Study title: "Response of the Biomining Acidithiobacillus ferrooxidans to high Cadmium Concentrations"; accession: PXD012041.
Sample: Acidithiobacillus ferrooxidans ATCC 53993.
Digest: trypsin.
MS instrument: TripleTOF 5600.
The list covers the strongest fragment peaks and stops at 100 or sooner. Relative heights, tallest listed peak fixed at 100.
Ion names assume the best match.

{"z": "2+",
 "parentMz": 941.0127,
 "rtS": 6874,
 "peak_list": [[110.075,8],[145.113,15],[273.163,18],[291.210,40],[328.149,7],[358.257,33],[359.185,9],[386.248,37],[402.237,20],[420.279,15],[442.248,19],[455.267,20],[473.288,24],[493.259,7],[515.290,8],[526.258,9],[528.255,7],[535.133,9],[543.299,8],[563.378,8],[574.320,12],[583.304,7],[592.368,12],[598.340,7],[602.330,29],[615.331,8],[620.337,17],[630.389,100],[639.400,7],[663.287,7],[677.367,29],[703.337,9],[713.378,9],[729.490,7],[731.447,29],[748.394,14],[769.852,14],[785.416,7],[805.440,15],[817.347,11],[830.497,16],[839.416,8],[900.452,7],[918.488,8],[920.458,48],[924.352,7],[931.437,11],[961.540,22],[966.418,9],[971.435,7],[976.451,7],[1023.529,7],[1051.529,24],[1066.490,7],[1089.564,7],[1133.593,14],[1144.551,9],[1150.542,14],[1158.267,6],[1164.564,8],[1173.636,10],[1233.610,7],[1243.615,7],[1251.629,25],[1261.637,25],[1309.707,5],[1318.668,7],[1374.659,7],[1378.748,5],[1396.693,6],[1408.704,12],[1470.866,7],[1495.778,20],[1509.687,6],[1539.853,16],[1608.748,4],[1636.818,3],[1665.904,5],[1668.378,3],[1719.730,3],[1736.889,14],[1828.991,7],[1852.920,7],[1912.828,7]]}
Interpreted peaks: y(1) +K[+144.1021] = 291.210, y(4) +PLE = 630.389, y(5) +T = 731.447, y(6) +V = 830.497, y(7) +M = 961.540, y(9) +GD = 1133.593, y(11) +GA = 1261.637, y(12) +F = 1408.704, y(13) +S = 1495.778, y(13)^2+ = 748.394, b(2) +[+144.1021]-AG = 273.163, b(3) +I = 386.248, b(4) +S = 473.288, b(5) +F = 620.337, b(6) +G = 677.367, b(8) +AG = 805.440, b(9) +D = 920.458, b(11) +MV = 1150.542, b(12) +T = 1251.629, y(2)-H2O = 402.237, y(11)-H2O = 1243.615, b(4)-H2O = 455.267, b(5)-H2O = 602.330, b(12)-H2O = 1233.610, a(3) = 358.257
Best hit: [+144.1021]-AGISFGAGDMVTPLEK[+144.1021]
Conf.: 90%
Alternative assignments: none
Mods: an iTRAQ 4-plex tag on the N-terminus and an iTRAQ 4-plex tag on K16
Molecular formula: C78[13C]6H137N19[15N]2O25S
Monoisotopic mass: 1879.9957 Da
Precursor error: +8.0 ppm
Backbone bonds with an ion: 12 of 15
Protein match: DNA-directed RNA polymerase subunit beta' (rpoC, B7J461)
Location: 622-637
Organism: Acidithiobacillus ferrooxidans